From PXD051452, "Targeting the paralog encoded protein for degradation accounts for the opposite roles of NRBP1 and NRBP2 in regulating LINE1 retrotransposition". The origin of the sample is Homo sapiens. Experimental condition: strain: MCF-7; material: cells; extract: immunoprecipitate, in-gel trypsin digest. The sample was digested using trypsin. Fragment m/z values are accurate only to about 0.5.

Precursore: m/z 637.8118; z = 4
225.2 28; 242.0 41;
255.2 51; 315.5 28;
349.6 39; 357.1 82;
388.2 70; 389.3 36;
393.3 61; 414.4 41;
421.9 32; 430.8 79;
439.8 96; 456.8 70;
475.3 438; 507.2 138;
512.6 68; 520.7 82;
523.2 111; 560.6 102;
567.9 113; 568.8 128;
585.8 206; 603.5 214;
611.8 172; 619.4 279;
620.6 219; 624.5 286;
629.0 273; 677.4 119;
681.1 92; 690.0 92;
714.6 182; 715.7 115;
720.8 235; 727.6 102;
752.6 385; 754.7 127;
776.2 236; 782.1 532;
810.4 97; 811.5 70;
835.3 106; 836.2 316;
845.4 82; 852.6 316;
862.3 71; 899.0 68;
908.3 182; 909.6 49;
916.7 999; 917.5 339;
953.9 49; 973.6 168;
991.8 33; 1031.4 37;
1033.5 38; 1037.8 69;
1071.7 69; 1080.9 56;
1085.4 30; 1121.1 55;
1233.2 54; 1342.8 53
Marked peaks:
y4	388.2
y5	475.3
y6	603.5
y8	845.4
y12(2+)	690.0
y13(2+)	754.7
y14(2+)	836.2
y15(2+)	909.6
b8(2+)	439.8
b10(2+)	585.8
b14(2+)	852.6
b14(3+)	568.8
b15(2+)	916.7
b15(3+)	611.8
b16(2+)	973.6
b17(2+)	1037.8
b18(2+)	1080.9
y11-H2O(2+)	624.5
Candidate sequences: {"SRAEAESM[Oxidation]YQ[Deamidated]IKYEELQSLAGK": "95%"}
Modified residues: oxidation on M8 and deamidation on Q10; Formula: C109H174N28O40S; Monoisotopic mass: 2547.2163 Da; Matched intensity: 42%; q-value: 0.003; From protein: Keratin, type II cytoskeletal 8 (KRT8, P05787); Neutral mass: 2547.218 Da